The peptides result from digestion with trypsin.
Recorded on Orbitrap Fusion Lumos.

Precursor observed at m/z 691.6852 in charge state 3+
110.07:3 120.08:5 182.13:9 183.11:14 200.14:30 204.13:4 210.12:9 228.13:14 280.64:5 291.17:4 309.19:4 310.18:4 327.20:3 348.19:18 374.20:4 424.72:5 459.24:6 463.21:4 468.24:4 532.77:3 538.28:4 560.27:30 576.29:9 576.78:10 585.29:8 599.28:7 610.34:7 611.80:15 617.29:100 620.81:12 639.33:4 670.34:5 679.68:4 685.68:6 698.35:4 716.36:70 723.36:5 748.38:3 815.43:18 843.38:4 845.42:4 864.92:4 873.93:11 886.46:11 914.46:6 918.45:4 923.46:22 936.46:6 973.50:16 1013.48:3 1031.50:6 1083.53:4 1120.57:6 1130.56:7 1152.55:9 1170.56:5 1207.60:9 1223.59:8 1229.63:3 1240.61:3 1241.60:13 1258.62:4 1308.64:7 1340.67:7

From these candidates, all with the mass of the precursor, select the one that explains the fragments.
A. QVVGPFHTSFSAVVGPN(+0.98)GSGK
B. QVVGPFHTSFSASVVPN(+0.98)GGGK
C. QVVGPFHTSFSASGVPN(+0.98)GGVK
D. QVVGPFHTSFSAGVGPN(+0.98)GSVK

A.

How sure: confident
Explained peaks: 110.07 imm H, 120.08 imm F, 200.14 a(2), 204.13 y(2), 210.12 b(2)-18, 228.13 b(2), 280.64 y(6)(2+), 291.17 y(3), 309.19 b(3)-18, 310.18 b(3)-17, 327.20 b(3), 348.19 y(4), 374.20 b(7)-18(2+), 424.72 b(8)-18(2+), 463.21 y(5), 468.24 b(9)-18(2+), 560.27 y(6), 585.29 b(11)-18(2+), 599.28 y(7)-18, 610.34 b(6)-18, 617.29 y(7), 620.81 b(12)-18(2+), 670.34 b(13)-18(2+), 685.68 precursor-18(3+), 698.35 y(8)-18, 716.36 y(8), 723.36 y(15)(2+), 748.38 b(7)-17, 815.43 y(9), 845.42 y(17)(2+), 864.92 y(18)-18(2+), 873.93 y(18)(2+), 886.46 y(10), 914.46 y(19)-18(2+), 923.46 y(19)(2+), 936.46 b(9)-17, 973.50 y(11), 1083.53 b(10)-17, 1120.57 y(12), 1170.56 b(11)-17, 1207.60 y(13), 1240.61 b(12)-18, 1241.60 b(12)-17, 1258.62 b(12), 1308.64 y(14), 1340.67 b(13)-17